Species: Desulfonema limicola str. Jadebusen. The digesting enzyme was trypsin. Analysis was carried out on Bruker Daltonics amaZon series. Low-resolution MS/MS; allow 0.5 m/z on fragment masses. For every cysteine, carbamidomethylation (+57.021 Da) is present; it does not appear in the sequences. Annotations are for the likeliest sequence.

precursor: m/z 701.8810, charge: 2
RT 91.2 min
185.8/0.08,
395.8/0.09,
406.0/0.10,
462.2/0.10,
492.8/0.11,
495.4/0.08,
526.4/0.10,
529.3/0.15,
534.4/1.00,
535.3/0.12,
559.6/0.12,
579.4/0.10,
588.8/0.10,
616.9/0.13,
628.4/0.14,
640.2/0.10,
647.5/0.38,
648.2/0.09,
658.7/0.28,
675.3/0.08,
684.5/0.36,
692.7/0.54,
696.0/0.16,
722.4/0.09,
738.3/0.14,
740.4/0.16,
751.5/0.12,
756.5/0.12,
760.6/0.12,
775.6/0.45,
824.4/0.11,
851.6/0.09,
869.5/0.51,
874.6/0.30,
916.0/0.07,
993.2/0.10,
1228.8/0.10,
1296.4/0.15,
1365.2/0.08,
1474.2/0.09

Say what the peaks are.
534.4 = y4 | 647.5 = y5 | 775.6 = y6 | 874.6 = y7 | 495.4 = y8^2+ | 616.9 = y11^2+ | 529.3 = b6 | 628.4 = b7 | 756.5 = b8 | 869.5 = b9 | 1228.8 = b12 | 579.4 = y10-18^2+ | 851.6 = b9-18 | 692.7 = precursor-18^2+ | 535.3 = y4 isotope

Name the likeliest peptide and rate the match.
VAGGEDVQLPVYR
Reliability: almost certain, 99%
Close rivals: none

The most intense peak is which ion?
The peak at m/z 534.4 comes from y4, that is, the last 4 residues (PVYR), charge 1+.

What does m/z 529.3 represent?
m/z 529.3 is due to b6, that is, the first 6 residues (VAGGED), charge 1+.